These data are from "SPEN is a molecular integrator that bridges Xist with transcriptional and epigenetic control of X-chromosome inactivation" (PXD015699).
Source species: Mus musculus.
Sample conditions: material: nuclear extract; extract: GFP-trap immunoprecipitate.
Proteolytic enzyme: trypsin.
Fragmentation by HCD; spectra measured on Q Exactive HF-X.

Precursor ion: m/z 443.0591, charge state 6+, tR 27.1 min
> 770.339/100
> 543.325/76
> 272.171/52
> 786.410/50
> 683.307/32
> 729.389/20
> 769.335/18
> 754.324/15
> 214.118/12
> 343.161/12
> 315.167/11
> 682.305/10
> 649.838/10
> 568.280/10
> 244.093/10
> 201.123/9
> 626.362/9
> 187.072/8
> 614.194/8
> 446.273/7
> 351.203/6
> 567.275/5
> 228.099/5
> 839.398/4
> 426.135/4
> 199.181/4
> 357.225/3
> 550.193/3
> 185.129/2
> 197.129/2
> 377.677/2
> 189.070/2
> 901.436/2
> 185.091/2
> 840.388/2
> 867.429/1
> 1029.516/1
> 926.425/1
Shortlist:
  ATPRPDSNSLASSAPATKDNPDGKQK (confidence 0.60)
Observed mass: 2652.311 Da
Peak assignments:
- y12++, 649.838
- y7, 786.410
- b8, 839.398
- y8, 901.436
- b9, 926.425
Another precursor seems to contribute: ISDSEGFK (2+), giving b2 201.123, y3 351.203, y5 567.275, y6 682.305, y7 769.335